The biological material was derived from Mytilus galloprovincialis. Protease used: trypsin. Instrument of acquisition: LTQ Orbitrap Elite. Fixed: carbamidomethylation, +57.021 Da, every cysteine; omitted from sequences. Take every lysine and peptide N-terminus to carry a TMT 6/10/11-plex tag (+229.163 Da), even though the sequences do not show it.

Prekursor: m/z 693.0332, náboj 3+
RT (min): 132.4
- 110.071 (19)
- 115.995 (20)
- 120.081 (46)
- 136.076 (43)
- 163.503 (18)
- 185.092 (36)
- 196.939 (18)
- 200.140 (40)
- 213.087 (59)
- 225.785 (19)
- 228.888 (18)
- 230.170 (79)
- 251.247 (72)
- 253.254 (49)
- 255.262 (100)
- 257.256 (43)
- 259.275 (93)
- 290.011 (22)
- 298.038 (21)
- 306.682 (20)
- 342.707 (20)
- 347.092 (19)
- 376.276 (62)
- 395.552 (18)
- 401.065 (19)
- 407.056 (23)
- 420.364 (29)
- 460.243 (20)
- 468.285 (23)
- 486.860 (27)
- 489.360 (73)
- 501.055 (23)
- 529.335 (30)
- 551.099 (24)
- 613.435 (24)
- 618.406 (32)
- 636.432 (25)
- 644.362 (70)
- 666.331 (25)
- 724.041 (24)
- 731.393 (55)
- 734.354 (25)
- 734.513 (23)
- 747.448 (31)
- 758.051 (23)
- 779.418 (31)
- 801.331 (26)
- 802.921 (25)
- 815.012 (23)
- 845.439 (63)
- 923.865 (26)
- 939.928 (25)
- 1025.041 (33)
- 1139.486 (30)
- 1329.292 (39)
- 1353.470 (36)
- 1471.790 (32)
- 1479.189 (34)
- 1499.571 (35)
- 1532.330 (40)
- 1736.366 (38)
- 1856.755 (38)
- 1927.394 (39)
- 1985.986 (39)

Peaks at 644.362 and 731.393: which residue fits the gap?
The distance between the peaks is 87.031, which fits the residue mass of serine (S), 87.032.

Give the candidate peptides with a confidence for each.
WLDSNPDATTEELK
Chance of being right: 0.99

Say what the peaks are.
{"whole tag": 230.170, "y2": 489.360, "b3": 644.362, "b5": 845.439, "y1": 376.276, "b4": 731.393, "y3": 618.406, "y4": 747.448, "b2": 529.335}

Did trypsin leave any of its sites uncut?
No, none.